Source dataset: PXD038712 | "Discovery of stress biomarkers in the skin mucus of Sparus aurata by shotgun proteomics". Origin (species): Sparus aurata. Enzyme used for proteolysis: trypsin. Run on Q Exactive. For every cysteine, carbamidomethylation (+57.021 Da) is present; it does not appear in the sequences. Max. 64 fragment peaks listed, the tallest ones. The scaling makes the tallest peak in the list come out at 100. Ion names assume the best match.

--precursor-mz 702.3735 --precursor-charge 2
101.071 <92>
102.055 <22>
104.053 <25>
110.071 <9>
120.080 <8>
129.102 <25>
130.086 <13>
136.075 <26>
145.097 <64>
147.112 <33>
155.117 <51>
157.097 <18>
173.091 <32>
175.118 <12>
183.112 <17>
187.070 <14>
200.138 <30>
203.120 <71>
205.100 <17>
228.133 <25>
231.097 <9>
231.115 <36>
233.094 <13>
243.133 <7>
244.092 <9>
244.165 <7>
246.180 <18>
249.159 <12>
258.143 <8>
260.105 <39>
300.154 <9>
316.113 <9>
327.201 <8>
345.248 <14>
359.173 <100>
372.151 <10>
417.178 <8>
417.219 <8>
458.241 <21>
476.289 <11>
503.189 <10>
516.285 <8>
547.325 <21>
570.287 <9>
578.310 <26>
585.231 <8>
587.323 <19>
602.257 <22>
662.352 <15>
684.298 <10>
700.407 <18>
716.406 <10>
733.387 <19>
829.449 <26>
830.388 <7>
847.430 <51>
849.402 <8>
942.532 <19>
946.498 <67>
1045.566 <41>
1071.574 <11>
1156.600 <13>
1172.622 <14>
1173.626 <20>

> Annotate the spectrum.
y1+ +K at 147.112, y2+ +V at 246.180, y3+ +V at 345.248, y4+ +M at 476.289, y5+ +A at 547.325, y6+ +D at 662.352, y7+ +A at 733.387, y8+ +N at 847.430, y9+ +V at 946.498, y10+ +V at 1045.566, y11+ +Q at 1173.626, b2+ +VM at 231.115, b3+ +Q at 359.173, b4+ +V at 458.241, y1-H2O+ at 129.102, y1-NH3+ at 130.086, y11-NH3+ at 1156.600, y11-H2O++ at 578.310, a2+ at 203.120, internal-AD at 187.070, internal-QV-CO at 200.138, internal-QV at 228.133, internal-MQ at 260.105, internal-QVV at 327.201, internal-NADA at 372.151, internal-DAMV at 417.178, imm(Q) at 101.071, imm(M) at 104.053

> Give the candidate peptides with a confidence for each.
VMQVVNADAMVVK
Probability: 99%

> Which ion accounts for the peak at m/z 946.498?
The signal at m/z 946.498 is annotated y9+: the last 9 residues (VNADAMVVK), charge 1+.